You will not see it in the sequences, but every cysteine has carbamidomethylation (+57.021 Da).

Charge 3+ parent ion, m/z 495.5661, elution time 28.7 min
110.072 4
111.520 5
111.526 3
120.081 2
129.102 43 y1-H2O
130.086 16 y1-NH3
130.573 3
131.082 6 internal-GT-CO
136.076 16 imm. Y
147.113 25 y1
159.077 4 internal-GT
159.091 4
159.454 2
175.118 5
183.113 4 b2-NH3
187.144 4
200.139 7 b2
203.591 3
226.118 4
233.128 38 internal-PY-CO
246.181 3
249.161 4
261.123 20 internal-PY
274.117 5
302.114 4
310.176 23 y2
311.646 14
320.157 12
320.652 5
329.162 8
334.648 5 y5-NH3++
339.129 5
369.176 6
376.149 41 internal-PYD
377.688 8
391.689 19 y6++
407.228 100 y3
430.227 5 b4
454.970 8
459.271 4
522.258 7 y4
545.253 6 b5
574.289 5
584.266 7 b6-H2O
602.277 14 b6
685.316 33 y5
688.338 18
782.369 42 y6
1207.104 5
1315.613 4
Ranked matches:
#1 KATEDGTPYDPYK 0.99
Molecular formula: C66H97N15O24 | Monoisotopic mass: 1483.6831 Da | Mass error: -4.5 ppm | Share of listed intensity explained: 75% | Bond coverage: 10 of 12 | Neutral mass: 1483.676 Da | Residues whose order the peaks leave open: K1-A2, T3-E4

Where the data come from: The specimen is from Homo sapiens. Spectra were acquired by HCD fragmentation.